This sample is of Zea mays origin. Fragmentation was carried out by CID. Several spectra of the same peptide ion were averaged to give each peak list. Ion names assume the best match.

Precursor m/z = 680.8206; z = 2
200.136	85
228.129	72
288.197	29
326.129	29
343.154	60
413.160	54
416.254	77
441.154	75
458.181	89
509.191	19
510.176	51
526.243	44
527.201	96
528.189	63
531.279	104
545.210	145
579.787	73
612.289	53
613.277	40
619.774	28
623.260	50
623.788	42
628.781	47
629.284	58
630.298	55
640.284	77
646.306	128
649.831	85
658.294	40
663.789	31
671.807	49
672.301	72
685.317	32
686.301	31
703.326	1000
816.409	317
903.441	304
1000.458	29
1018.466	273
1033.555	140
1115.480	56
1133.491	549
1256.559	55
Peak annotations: [(288.20, "y2"), (416.25, "y3"), (531.28, "y4"), (646.31, "y5"), (703.33, "y6"), (816.41, "y7"), (903.44, "y8"), (1018.47, "y9"), (1133.49, "y10"), (623.79, "y11^2+"), (228.13, "b2"), (343.15, "b3"), (458.18, "b4"), (545.21, "b5"), (658.29, "b6"), (629.28, "y5-NH3"), (685.32, "y6-H2O"), (686.30, "y6-NH3"), (1000.46, "y9-H2O"), (1115.48, "y10-H2O"), (326.13, "b3-NH3"), (441.15, "b4-NH3"), (527.20, "b5-H2O"), (528.19, "b5-NH3"), (640.28, "b6-H2O"), (200.14, "a2"), (630.30, "a6"), (671.81, "precursor-H2O^2+"), (672.30, "precursor-NH3^2+")]
Possible peptides: {"NLDDSIGDDQLR": "very strong, 99%"}
Mods: none | Formula: C54H89N17O24 | Theoretical neutral mass: 1359.6266 Da | Explained intensity: 84%